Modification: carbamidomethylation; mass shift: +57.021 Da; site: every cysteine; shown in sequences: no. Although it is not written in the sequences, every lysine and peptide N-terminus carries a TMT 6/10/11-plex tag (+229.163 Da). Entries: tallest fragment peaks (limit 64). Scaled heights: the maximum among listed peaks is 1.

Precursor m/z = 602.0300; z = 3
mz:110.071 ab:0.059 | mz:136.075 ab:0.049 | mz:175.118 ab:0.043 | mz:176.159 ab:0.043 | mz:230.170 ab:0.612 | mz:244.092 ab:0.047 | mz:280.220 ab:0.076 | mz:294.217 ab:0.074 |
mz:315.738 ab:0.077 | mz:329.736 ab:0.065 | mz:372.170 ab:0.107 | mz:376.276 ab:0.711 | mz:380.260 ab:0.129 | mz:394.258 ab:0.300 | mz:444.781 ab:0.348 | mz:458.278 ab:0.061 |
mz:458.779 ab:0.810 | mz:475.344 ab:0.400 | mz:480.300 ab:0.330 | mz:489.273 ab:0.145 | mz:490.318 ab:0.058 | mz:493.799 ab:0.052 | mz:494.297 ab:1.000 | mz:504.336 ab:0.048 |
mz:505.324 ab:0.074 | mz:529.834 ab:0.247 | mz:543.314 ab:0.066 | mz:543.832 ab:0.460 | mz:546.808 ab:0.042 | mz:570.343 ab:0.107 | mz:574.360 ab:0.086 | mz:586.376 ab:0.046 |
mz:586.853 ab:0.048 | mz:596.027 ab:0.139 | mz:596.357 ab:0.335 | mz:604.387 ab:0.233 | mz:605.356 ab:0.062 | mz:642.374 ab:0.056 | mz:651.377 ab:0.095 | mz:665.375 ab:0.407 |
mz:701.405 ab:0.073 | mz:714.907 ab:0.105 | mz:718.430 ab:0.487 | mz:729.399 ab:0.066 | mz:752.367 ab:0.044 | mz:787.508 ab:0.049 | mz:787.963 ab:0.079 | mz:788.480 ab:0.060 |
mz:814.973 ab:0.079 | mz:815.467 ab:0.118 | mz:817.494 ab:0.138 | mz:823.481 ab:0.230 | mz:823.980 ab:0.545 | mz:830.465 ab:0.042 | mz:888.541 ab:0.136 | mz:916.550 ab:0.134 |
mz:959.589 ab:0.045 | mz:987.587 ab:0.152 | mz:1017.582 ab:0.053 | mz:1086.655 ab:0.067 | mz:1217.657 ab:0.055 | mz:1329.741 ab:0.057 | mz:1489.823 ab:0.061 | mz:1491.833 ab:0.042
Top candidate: KAEEAVNEVK
Confidence: confident, 99%
Next best: none close
Modified residues: only the fixed ones | Chemical formula: C71[13C]12H141N16[15N]3O24 | Monoisotopic mass: 1803.0710 Da | Mass error: -1.6 ppm | Precursor neutral mass: 1803.068 Da | Order taken from the database: none
Peak identities: 230.170 tag ion, 244.092 internal NE, 294.217 b1^2, 329.736 b2^2, 376.276 y1, 394.258 b3^2, 458.779 b4^2, 475.344 y2, 494.297 b5^2, 543.832 b6^2, 586.376 y3-H2O, 596.027 precursor-H2O^3, 596.357 precursor-NH3^3, 604.387 y3, 665.375 b8^2, 701.405 y4-NH3, 714.907 b9^2, 718.430 y4, 787.508 b3, 817.494 y5, 888.541 y6, 916.550 b4, 959.589 a5, 987.587 b5, 1017.582 y7, 1086.655 b6, 1217.657 y9, 1329.741 b8

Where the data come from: Species listed for the study: Homo sapiens and Mus musculus. Enzymatic digestion was performed using trypsin. Fragmentation technique: HCD.